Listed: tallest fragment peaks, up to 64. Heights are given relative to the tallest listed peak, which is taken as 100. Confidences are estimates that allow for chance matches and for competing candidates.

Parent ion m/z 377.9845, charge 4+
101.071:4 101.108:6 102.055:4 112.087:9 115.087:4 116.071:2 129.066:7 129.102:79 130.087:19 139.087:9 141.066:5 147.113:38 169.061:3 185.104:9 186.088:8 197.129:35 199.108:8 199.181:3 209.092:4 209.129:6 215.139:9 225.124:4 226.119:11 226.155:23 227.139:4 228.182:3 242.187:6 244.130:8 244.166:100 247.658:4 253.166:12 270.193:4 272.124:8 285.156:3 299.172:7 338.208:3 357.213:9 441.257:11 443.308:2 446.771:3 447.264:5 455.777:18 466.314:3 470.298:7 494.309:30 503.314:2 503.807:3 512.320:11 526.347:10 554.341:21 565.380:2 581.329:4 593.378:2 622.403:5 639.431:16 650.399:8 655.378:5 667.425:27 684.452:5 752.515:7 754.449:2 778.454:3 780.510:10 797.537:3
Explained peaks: 101.071 Q immonium | 101.108 K immonium | 102.055 a_1 | 112.087 R-NH3 immonium | 129.102 y_1-H2O | 130.087 y_1-NH3 | 147.113 y_1 | 215.139 a_2 | 225.124 b_2-H2O | 226.155 y_2-H2O | 227.139 y_2-NH3 | 244.166 y_2 | 247.658 b_4-H2O++ | 285.156 internal VGQ | 299.172 internal GQL | 338.208 b_3-H2O | 357.213 internal LKD | 441.257 y_8-NH3++ | 446.771 b_8-NH3++ | 470.298 internal LLKD | 494.309 b_4-H2O | 503.314 b_9-NH3++ | 512.320 b_4 | 593.378 b_5-H2O | 650.399 b_6-H2O | 778.454 b_7-H2O
Match: ELLRVGQLLKDPK
Confidence: probable
Mods: none
Mass error: +0.2 ppm
Intensity explained: 57%
Bonds covered: 3 of 12
Protein match: ATP synthase peripheral stalk subunit OSCP, mitochondrial (Atp5po, Q9DB20)

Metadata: The sample under study is from Mus musculus. Epithelial cells were lysed in boiling SDS buffer, digested with LysC by FASP and fractionated by SAX into pH fractions. Mucus samples were prepared by FASP with guanidinium chloride. Analysis was by nanoLC-MS/MS on a Q Exactive. Experimental condition: fraction: SAX fraction pH 11. MS2 fragmentation method: HCD.